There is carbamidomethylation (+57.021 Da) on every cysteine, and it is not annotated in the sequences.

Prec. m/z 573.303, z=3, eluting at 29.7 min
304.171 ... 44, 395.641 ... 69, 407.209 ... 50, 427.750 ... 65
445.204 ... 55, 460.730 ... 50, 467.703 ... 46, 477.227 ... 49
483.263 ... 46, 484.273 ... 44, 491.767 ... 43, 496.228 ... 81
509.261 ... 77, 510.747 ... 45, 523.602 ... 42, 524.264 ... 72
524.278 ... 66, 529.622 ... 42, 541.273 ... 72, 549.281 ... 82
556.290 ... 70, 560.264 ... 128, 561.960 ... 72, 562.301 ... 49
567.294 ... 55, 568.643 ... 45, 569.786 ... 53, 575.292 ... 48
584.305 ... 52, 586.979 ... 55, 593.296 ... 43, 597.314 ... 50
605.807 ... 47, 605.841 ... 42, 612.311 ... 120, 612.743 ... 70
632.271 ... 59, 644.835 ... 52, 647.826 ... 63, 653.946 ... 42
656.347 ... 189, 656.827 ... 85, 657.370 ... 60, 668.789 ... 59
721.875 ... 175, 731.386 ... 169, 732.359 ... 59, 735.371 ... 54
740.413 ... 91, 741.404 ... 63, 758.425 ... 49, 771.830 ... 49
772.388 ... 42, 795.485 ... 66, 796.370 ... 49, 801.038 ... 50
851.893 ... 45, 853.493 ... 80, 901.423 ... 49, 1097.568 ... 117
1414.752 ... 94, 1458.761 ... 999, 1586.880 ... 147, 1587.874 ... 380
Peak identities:
  541.27 y4+
  612.31 y5+
  740.41 y6+
  853.49 y7+
  491.77 y8++
  1097.57 y9+
  549.28 y9++
  656.35 y11++
  1458.76 y12+
  1586.88 y13+
  529.62 y13+++
  407.21 b3+
  483.26 y8-NH3++
  597.31 y10-NH3++
  647.83 y11-NH3++
  644.84 b11-H2O++
  567.29 parent-H2O+++
Peptide call: MKFTIDEIKAEHQK [0.99]
Mods: none
Formula: C76H124N20O23S
Share of listed intensity explained: 41%
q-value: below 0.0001
Stretches of unproven order: T4-I5, E11-K14

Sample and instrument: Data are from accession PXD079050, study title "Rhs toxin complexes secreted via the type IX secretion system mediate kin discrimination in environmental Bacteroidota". Sampled organism(s): Chryseobacterium nematophagum. Experimental condition: material: culture supernatant (secreted proteins); genotype: wild type; time: overnight culture; extract: TCA precipitation. The protein sample was treated with trypsin for digestion. Tandem mass spectra were obtained on timsTOF HT.